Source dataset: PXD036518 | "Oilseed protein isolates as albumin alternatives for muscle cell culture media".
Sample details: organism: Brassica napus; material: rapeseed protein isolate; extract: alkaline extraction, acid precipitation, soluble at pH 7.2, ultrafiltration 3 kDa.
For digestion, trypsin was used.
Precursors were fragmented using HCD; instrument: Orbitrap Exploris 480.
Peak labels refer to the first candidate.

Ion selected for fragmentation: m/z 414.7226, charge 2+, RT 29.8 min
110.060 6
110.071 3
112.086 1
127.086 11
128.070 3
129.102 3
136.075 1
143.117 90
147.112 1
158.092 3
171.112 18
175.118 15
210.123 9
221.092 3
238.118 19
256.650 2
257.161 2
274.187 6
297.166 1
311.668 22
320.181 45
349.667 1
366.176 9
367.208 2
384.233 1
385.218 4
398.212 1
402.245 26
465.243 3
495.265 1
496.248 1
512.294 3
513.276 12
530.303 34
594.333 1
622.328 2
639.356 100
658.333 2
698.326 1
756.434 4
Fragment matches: none
Proposed peptide: none found
Measured neutral mass: 827.431 Da